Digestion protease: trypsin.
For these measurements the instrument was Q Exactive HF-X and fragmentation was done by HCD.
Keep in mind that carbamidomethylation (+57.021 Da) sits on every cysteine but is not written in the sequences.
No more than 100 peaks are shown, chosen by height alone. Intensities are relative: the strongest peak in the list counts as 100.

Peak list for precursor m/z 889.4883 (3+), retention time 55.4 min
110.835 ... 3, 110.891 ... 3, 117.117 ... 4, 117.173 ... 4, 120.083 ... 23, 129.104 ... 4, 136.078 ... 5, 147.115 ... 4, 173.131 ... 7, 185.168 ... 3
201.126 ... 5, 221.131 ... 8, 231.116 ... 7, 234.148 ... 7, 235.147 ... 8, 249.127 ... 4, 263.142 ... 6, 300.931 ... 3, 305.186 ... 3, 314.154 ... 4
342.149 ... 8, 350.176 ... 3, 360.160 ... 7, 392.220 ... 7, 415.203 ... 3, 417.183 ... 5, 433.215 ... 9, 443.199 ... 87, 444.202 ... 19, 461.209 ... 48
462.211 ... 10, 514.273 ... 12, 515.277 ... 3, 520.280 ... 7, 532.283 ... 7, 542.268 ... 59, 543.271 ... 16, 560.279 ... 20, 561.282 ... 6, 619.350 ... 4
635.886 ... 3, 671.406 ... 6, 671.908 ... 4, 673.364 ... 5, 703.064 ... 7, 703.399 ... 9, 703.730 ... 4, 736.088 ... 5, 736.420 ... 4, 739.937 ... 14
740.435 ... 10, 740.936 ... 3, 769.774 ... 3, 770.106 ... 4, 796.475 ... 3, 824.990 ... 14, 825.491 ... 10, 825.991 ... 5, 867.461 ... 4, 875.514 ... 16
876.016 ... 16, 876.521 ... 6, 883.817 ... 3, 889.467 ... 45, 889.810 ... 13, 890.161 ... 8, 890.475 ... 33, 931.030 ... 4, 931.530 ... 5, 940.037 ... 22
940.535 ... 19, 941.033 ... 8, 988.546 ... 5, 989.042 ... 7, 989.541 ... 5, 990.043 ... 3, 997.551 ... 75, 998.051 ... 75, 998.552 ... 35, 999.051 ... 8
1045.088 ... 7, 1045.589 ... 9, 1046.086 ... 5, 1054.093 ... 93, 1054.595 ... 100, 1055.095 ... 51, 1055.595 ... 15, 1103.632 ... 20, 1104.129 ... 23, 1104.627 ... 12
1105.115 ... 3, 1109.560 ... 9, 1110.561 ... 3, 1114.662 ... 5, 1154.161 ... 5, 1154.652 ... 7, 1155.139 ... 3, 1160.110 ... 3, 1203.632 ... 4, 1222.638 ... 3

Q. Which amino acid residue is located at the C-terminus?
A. Lysine [K].

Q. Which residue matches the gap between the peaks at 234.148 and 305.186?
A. The gap comes to 71.038. The residue that fits is alanine (A), residue mass 71.037.

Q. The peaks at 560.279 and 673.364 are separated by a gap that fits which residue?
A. Gap: 113.085 | Match: leucine or isoleucine (L/I) | Residue mass: 113.084

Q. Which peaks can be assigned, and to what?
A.
147.115 → y1
234.148 → y2
305.186 → y3
392.220 → y4
520.280 → y5
619.350 → y6
1114.662 → y11
635.886 → y12++
671.406 → y13++
739.937 → y14++
796.475 → y15++
824.990 → y16++
875.514 → y17++
940.037 → y18++
997.551 → y19++
1054.093 → y20++
1103.632 → y21++
1154.161 → y22++
769.774 → y22+++
360.160 → b3
461.209 → b4
560.279 → b5
673.364 → b6
129.104 → y1-H2O
931.030 → y18-H2O++
988.546 → y19-H2O++
989.042 → y19-NH3++
1045.088 → y20-H2O++
342.149 → b3-H2O
443.199 → b4-H2O
542.268 → b5-H2O
433.215 → a4
532.283 → a5
883.817 → p-NH3+++
173.131 → int TV-CO
201.126 → int TV
221.131 → int TF-CO
231.116 → int TF-H2O
249.127 → int TF
350.176 → int TFT
120.083 → F immonium
444.202 → b4-H2O iso1
462.211 → b4 iso1
543.271 → b5-H2O iso1
561.282 → b5 iso1
671.908 → y13++ iso1
740.435 → y14++ iso1
740.936 → y14++ iso2
770.106 → y22+++ iso1
825.491 → y16++ iso1
825.991 → y16++ iso2
876.016 → y17++ iso1
876.521 → y17++ iso2
931.530 → y18-H2O++ iso1
940.535 → y18++ iso1
941.033 → y18++ iso2
989.541 → y19-NH3++ iso1
990.043 → y19-NH3++ iso2
998.051 → y19++ iso1
998.552 → y19++ iso2
999.051 → y19++ iso3
1045.589 → y20-H2O++ iso1
1046.086 → y20-H2O++ iso2
1054.595 → y20++ iso1
1055.095 → y20++ iso2
1055.595 → y20++ iso3
1104.129 → y21++ iso1
1104.627 → y21++ iso2

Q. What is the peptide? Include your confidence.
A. [-17.0265]-QTFTVIDETGIHARPATLLVQSASK
How sure: 99%
Other contenders: none found